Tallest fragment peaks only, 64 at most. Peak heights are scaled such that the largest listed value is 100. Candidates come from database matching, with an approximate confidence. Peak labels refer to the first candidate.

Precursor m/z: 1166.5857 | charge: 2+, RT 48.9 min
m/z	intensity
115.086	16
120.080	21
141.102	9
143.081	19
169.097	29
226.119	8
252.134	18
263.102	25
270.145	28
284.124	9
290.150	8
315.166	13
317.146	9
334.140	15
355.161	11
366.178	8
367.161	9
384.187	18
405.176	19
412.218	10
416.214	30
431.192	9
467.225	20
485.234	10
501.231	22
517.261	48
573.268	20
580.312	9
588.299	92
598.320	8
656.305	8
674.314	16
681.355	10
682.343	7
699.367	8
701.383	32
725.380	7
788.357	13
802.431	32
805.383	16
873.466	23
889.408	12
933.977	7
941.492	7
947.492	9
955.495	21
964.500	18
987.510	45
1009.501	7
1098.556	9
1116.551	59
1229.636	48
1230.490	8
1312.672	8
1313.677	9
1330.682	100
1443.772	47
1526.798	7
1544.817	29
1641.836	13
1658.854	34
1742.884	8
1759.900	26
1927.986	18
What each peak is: 1330.682 y13; 588.299 y6; 1116.551 y11; 517.261 y5; 1229.636 y12; 1443.772 y14; 987.510 y10; 1658.854 y16; 701.383 y7; 802.431 y8; 416.214 y4; 1544.817 y15; 169.097 int PA; 270.145 int PAT; 1759.900 y17; 263.102 int FD; 873.466 y9; 955.495 y19-H2O 2+; 120.080 immonium F; 573.268 b6; 405.176 b4; 143.081 b2; 964.500 y19 2+; 1927.986 y19; 252.134 int PAT-H2O; 384.187 int PATN; 115.086 a2; 674.314 b7; 334.140 int AFD; 315.166 y3; 1641.836 y16-NH3; 788.357 b8; 889.408 b9; 485.234 int PATNT; 284.124 int DPA; 141.102 int PA-CO; 1313.677 y13-H2O M+1; 431.192 int AFDP; 317.146 int TNT; 226.119 y2-H2O; 656.305 b7-H2O; 290.150 b3; 1742.884 y17-NH3; 1312.672 y13-H2O; 598.320 int PATNTL; 1526.798 y15-H2O
Assignment: AAFDPATNTLTLENATIATTAD[Dehydrated]K
ID confidence: 90%
PTMs: dehydration on D22
Monoisotopic mass: 2331.1594 Da
Mass error: -1.1 ppm
Explained intensity: 86%
Backbone bonds with an ion: 18 of 22
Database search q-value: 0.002

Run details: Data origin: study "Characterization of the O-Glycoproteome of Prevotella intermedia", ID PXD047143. The material is from Prevotella intermedia ATCC 25611 = DSM 20706. Sample details: strain: ATCC 25611. Digestion protease: trypsin. Data acquired on Orbitrap Fusion Lumos.